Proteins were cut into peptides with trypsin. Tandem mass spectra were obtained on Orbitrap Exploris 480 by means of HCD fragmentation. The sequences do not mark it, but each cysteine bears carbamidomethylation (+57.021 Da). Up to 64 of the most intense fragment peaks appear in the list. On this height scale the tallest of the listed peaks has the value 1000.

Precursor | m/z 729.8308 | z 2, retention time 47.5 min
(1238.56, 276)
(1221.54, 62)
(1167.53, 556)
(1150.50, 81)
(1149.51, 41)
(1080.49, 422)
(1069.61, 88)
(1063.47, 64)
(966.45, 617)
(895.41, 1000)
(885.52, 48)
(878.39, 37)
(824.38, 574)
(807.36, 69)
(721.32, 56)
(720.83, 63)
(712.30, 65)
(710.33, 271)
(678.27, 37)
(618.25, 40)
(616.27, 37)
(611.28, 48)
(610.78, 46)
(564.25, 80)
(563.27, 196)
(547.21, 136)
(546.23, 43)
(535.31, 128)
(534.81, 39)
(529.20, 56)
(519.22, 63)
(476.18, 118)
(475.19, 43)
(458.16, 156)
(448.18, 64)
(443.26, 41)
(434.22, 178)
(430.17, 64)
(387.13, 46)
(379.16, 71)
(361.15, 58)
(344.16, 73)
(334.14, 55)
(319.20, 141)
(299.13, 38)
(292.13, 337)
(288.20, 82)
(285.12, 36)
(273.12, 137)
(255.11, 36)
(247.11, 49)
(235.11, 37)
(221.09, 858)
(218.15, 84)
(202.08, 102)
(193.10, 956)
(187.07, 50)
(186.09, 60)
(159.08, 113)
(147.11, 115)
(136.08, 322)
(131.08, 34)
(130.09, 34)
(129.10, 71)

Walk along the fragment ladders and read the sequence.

The precursor is at m/z 729.8308, its charge is 2+, and its neutral mass is 1457.647 Da.

For the y series, read from the C-terminus and start from water plus a proton (19.018):
y1 147.11: +128.09 = K
y2 218.15: +71.04 = A
y3 319.20: +101.05 = T
y4 434.22: +115.02 = D
y5 563.27: +129.05 = E
y6 710.33: +147.06 = F
y7 824.38: +114.05 = N
y8 895.41: +71.03 = A
y9 966.45: +71.04 = A
y10 1080.49: +114.04 = N
y11 1167.53: +87.04 = S
y12 1238.56: +71.03 = A
What remains between the final y ion and the whole peptide (MH+)? 220.09 = a gap consistent with G + Y

b series, N-terminal residue first, counted from a proton (1.007):
b2 221.09: +220.08 = a gap consistent with G + Y
b3 292.13: +71.04 = A
b4 379.16: +87.03 = S

Together the steps give (220.08 Da)ASNAANFEDTAK, with each open stretch written as its mass.

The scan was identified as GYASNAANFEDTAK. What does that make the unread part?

220.08: GY, 220.085 by calculation
Whole peptide: calculated 1457.642 Da, measured 1457.647.

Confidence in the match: 0.99
Peak annotations:
mz,ion
147.11,y(1)
218.15,y(2)
319.20,y(3)
434.22,y(4)
563.27,y(5)
710.33,y(6)
824.38,y(7)
895.41,y(8)
966.45,y(9)
1080.49,y(10)
1167.53,y(11)
1238.56,y(12)
221.09,b(2)
292.13,b(3)
379.16,b(4)
129.10,y(1)-H2O
130.09,y(1)-NH3
807.36,y(7)-NH3
1063.47,y(10)-NH3
1149.51,y(11)-H2O
1150.50,y(11)-NH3
1221.54,y(12)-NH3
610.78,y(12)-H2O++
611.28,y(12)-NH3++
361.15,b(4)-H2O
475.19,b(5)-H2O
476.18,b(5)-NH3
546.23,b(6)-H2O
547.21,b(6)-NH3
618.25,b(7)-NH3
193.10,a(2)
720.83,parent-H2O++
721.32,parent-NH3++
131.08,internal AS-CO
159.08,internal AS
186.09,internal NA
202.08,internal SN
235.11,internal YA
255.11,internal ASN-H2O
273.12,internal ASN
136.08,immonium Y